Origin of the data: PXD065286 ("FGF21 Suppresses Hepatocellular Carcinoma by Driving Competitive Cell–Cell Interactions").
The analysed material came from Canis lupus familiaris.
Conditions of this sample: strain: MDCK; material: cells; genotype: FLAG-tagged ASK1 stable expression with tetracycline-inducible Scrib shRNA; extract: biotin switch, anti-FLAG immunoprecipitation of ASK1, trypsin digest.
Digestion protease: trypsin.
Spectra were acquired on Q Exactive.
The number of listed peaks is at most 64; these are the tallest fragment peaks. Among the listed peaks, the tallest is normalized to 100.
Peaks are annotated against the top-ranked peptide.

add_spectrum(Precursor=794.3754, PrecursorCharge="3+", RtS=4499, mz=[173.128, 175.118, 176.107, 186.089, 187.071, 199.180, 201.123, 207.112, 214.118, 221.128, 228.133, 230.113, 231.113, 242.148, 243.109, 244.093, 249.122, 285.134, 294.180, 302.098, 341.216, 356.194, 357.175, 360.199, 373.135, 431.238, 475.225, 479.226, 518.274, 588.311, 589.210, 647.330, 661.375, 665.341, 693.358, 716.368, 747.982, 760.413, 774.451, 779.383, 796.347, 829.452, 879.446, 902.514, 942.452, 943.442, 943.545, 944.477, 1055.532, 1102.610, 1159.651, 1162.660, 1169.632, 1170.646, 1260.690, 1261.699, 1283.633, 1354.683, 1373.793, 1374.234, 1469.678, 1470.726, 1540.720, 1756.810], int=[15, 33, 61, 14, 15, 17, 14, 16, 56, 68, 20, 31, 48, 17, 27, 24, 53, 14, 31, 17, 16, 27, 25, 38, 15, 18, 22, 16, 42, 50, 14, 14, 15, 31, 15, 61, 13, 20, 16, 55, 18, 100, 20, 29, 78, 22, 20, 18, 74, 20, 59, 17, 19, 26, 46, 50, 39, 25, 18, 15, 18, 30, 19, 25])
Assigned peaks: 294.180: y2 +FK, 431.238: y3 +H, 518.274: y4 +S, 665.341: y5 +F, 779.383: y6 +N, 942.452: y7 +Y, 1055.532: y8 +L, 1283.633: y10 +DI, 1354.683: y11 +A, 1469.678: y12 +D, 1540.720: y13 +A, 1756.810: y15 +SE, 249.122: b2 +FT, 647.330: y5-H2O, 231.113: b2-H2O, 479.226: b4-H2O, 221.128: a2, 302.098: int. DAD, 373.135: int. ADAD
Assignment: FTFTQSEADADILYNFSHFK
ID confidence: very high
Formula: C111H153N25O34
Calculated mass: 2380.1012 Da
Intensity explained: 36%
Cleavages seen: 13 of 19
Neutral mass: 2380.104 Da
Order taken from the database: F1-T2, F3-Q5, S6-E7, D11-I12, F19-K20